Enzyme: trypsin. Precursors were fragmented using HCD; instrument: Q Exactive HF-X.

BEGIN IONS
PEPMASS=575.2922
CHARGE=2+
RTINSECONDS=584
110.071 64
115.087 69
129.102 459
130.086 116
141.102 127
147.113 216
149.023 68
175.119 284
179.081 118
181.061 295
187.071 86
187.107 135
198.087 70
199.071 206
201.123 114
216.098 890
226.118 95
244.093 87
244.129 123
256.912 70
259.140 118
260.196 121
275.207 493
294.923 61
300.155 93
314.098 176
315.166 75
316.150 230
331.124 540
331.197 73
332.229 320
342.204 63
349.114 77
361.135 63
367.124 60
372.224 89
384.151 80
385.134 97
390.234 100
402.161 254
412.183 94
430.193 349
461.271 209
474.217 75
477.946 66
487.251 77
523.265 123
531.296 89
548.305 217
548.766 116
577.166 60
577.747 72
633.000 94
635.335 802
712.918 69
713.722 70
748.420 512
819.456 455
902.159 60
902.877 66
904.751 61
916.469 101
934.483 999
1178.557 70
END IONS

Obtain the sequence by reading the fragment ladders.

The 2+ precursor ion, m/z 575.2922, has neutral mass 1148.570 Da.

y ladder (C-terminus first), start = water + proton (19.018):
y1 147.113: +128.095 = K
y2 275.207: +128.094 = K
y3 390.234: +115.027 = D
y4 461.271: +71.037 = A
y5 548.305: +87.034 = S
y6 635.335: +87.030 = S
y7 748.420: +113.085 = L/I
y8 819.456: +71.036 = A
y9 934.483: +115.027 = D
From the end of the y ladder to the whole peptide (MH+): 215.09 = a gap that may be N + T, or Q + S (this step gives no order)

b series, N-terminal residue first, counted from a proton (1.007):
b2 216.098: +215.091 = a gap that may be N + T, or Q + S (this step gives no order)
b3 331.124: +115.026 = D
b4 402.161: +71.037 = A

Reading, N- to C-terminus: {215.091}DALSSADKK (unresolved stretches are given as masses). Leu and Ile weigh the same, so both are written L.

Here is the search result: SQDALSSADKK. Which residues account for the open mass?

Gap 215.091 -> SQ (215.091)
The whole peptide comes to 1148.567 Da, against 1148.570 measured.

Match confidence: 99%
Fragment assignments:
129.10	y1-H2O+
130.09	y1-NH3+
147.11	y1+
187.07	internal DA
198.09	b2-H2O+
199.07	b2-NH3+
201.12	internal LS
216.10	b2+
244.09	internal QD
244.13	internal DK
275.21	y2+
300.16	internal DAL
314.10	b3-NH3+
315.17	internal ADK
331.12	b3+
361.14	internal SSAD
372.22	y3-H2O+
384.15	b4-H2O+
385.13	b4-NH3+
390.23	y3+
402.16	b4+
461.27	y4+
523.27	y10-NH3++
548.31	y5+
635.34	y6+
748.42	y7+
819.46	y8+
916.47	y9-H2O+
934.48	y9+